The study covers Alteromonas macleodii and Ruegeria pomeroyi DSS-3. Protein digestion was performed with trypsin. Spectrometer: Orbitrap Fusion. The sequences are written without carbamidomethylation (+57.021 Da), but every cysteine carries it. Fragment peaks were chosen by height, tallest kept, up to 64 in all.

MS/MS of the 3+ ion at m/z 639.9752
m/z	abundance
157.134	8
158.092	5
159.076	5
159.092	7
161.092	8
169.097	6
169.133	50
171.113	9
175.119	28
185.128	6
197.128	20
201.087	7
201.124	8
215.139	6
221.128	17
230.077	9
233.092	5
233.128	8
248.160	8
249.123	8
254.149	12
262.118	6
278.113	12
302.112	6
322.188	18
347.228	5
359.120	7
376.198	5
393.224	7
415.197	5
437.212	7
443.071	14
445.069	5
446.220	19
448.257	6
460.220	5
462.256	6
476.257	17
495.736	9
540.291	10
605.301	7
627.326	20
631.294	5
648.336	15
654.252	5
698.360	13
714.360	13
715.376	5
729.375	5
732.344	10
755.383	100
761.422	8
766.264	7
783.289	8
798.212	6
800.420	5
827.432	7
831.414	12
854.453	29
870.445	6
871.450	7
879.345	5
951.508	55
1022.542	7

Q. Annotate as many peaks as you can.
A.
175.12: y1 +R
393.22: y3 +FA
540.29: y4 +F
627.33: y5 +S
698.36: y6 +A
755.38: y7 +G
854.45: y8 +V
951.51: y9 +P
476.26: y9^2+
1022.54: y10 +A
278.11: b2 +YN
654.25: b5 +FND
783.29: b6 +E
158.09: y1-NH3
376.20: y3-NH3
766.26: b6-NH3
879.35: b7-NH3
157.13: int. IA-CO
159.08: int. AS
169.10: int. AP
169.13: int. PV-CO
185.13: int. IA
197.13: int. PV
230.08: int. ND
254.15: int. PVG
262.12: int. NF
359.12: int. NDE

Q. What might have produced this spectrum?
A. YNFNDEIAPVGASFFAR
Posterior probability: 0.99

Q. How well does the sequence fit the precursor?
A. The m/z calculates to 639.9758, so the error is -1.0 ppm.

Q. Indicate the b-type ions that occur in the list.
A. b2, b5 and b6.

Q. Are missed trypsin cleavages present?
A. No.

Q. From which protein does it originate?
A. Amidohydrolase family protein (SPO2468, Q5LQM0, Ruegeria pomeroyi), residues 362 to 378.